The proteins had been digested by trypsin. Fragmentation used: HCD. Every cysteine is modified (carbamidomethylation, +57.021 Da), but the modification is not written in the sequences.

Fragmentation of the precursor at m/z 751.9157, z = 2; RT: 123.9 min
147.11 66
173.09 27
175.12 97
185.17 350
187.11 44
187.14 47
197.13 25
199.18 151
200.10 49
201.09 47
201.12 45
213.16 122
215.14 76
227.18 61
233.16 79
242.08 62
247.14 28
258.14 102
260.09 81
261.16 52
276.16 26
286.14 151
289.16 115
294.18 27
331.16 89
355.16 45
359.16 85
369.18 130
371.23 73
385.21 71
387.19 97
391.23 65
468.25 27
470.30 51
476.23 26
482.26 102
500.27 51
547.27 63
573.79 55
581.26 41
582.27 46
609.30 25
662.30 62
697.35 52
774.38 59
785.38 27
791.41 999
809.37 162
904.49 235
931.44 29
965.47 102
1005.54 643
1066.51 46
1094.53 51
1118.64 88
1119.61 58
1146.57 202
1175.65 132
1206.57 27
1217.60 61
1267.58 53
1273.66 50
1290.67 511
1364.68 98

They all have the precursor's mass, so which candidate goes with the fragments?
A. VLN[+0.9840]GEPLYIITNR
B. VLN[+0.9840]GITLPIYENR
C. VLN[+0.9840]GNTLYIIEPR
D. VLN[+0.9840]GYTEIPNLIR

B
b and y ions matched in the spectrum: 6 for A, 10 for B, 5 for C and 5 for D.

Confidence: firm, 99%
Matched peaks:
ion	m/z
y1	175.12
y2	289.16
y4	581.26
y6	791.41
y7	904.49
y8	1005.54
y10	1175.65
y11	1290.67
b2	213.16
b4	385.21
y6-NH3	774.38
a2	185.17
internal-IT-CO	187.14
internal-IT-H2O	197.13
internal-IT	215.14
internal-LN[+0.9840]G	286.14
internal-N[+0.9840]GIT	387.19